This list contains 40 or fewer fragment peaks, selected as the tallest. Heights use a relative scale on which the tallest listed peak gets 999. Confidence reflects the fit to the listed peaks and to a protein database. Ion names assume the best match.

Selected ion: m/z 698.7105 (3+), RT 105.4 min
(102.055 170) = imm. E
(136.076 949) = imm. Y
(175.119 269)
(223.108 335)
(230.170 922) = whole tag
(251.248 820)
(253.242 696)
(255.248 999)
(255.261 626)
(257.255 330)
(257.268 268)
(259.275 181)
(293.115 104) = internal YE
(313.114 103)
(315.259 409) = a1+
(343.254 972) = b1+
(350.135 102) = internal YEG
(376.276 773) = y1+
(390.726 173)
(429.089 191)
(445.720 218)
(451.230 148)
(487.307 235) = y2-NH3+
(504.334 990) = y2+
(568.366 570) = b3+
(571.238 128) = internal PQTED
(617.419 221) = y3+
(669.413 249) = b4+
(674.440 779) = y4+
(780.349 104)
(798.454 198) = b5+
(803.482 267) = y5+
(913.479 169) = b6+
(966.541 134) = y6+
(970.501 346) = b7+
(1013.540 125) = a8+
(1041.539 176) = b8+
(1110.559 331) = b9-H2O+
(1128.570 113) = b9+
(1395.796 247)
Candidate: (tmt)-IPQTEDGASYEGIQK(tmt)
Posterior probability: 0.99
Other possibilities: nothing close
PTMs: a TMT 6/10/11-plex tag on the N-terminus and a TMT 6/10/11-plex tag on K15; Formula: C86[13C]8H150N20[15N]2O31; Calculated monoisotopic mass: 2093.1046 Da; Precursor mass error: +2.4 ppm; Cleavages seen: 13 of 14; Protein match: 10-formyltetrahydrofolate dehydrogenase (A0A3Q2EJ96); Taxon: Cyprinodon variegatus; Neutral mass: 2093.110 Da; Residues the ladder does not order: P2-Q3

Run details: Derived from Cyprinodon variegatus. The sample: run type: fraction series; material: liver; sex: male; TMT mix: 5 ethinyl estradiol 100 ng/L pools and 5 solvent control (DMSO) pools; time: 7 days exposure. The proteins were cleaved with trypsin. Acquisition was done on LTQ Orbitrap Elite.